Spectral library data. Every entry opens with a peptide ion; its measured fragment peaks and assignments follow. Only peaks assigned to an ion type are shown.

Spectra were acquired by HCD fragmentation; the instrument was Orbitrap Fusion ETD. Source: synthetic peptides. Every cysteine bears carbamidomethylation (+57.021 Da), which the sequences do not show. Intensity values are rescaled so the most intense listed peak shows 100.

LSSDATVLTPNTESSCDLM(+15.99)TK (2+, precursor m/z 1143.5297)
> 201.124|5 (b2)
> 290.098|4 (int SSD)
> 361.136|8 (int SSDA)
> 387.185|4 (int DATV)
> 395.197|4 (y3)
> 403.183|6 (b4)
> 446.228|4 (a5)
> 456.208|11 (b5-H2O)
> 474.219|11 (b5)
> 508.282|7 (y4)
> 557.257|21 (b6-H2O)
> 575.266|10 (b6)
> 623.314|4 (y5)
> 646.343|6 (a7)
> 656.325|39 (b7-H2O)
> 674.335|21 (b7)
> 699.799|6 (y12++)
> 700.291|4 (y12++ isotope)
> 769.410|12 (b8-H2O)
> 787.423|8 (b8)
> 870.451|14 (b9-H2O)
> 888.471|8 (b9)
> 957.403|12 (y8)
> 1086.441|4 (y9)
> 1135.023|8 (precursor-NH3++)
> 1187.502|4 (y10)
> 1334.591|32 (y12-CH4SO)
> 1380.568|6 (y12-H2O)
> 1398.587|100 (y12)
> 1435.637|13 (y13-CH4SO)
> 1499.637|45 (y13)
> 1548.720|10 (y14-CH4SO)
> 1612.720|32 (y14)
> 1711.790|5 (y15)
How sure: confident, 99%

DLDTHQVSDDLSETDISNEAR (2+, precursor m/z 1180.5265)
> 110.071|6 (imm H)
> 175.119|4 (y1)
> 239.114|4 (int TH)
> 246.155|21 (y2)
> 445.195|4 (b4)
> 489.240|8 (y4)
> 554.257|18 (a5)
> 564.239|5 (b5-H2O)
> 576.274|30 (y5)
> 582.250|29 (b5)
> 689.364|37 (y6)
> 710.311|64 (b6)
> 781.389|6 (a7)
> 804.387|15 (y7)
> 809.380|61 (b7)
> 878.382|5 (b8-H2O)
> 896.409|7 (b8)
> 905.435|20 (y8)
> 958.439|45 (y17++)
> 1000.448|13 (y18-NH3++)
> 1008.955|59 (y18++)
> 1011.437|24 (b9)
> 1034.486|13 (y9)
> 1066.469|13 (y19++)
> 1121.503|35 (y10)
> 1123.009|22 (y20++)
> 1126.464|17 (b10)
> 1171.531|68 (precursor-H2O++)
> 1172.015|100 (precursor-NH3++)
> 1234.605|23 (y11)
> 1239.529|14 (b11)
> 1349.630|24 (y12)
> 1464.665|14 (y13)
> 1551.675|58 (y14)
> 1650.735|33 (y15)
> 1671.718|12 (b15)
> 1778.796|15 (y16)
How sure: confident, 99%